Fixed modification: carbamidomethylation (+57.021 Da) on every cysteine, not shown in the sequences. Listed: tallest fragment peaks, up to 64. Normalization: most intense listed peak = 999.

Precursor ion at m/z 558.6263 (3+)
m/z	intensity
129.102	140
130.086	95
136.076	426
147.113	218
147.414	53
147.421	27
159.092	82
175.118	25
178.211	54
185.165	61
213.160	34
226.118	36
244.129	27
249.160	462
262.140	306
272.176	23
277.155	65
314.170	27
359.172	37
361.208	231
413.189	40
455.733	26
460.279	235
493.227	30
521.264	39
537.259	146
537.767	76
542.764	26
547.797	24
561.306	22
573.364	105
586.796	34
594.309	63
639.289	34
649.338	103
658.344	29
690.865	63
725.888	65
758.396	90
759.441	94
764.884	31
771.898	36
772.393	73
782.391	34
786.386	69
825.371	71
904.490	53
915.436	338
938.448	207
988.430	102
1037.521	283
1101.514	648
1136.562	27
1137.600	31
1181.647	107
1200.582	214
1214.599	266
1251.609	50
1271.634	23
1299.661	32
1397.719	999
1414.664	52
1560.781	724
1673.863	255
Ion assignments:
147.11	y(1) +K
262.14	y(2) +D
361.21	y(3) +V
460.28	y(4) +V
573.36	y(5) +I
759.44	y(6) +W
1181.65	y(9) +RHE
1397.72	y(11) +TD
1560.78	y(12) +Y
277.16	b(2) +LY
493.23	b(4) +TD
649.34	b(5) +R
786.39	b(6) +H
915.44	b(7) +E
1101.51	b(8) +W
1214.60	b(9) +I
129.10	y(1)-H2O
130.09	y(1)-NH3
244.13	y(2)-H2O
771.90	y(12)-H2O++
249.16	a(2)
758.40	a(6)
1673.86	parent
185.17	int. IV-CO
213.16	int. IV
314.17	int. VVD
136.08	immonium Y
159.09	immonium W
Putative IDs:
#1 LYTDRHEWIVVDK (prob. 0.99)
Mods: none; Molecular formula: C77H116N20O22; Calculated monoisotopic mass: 1672.8573 Da; Error: -0.1 ppm; Intensity explained: 74%; Cleavages seen: 11 of 12

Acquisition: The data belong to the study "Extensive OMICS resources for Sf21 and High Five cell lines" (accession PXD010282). Organisms in this study: Spodoptera frugiperda and Trichoplusia ni. Proteolysis: trypsin. Processing: isotope clusters collapsed and converted to charge 1; other peaks left as measured.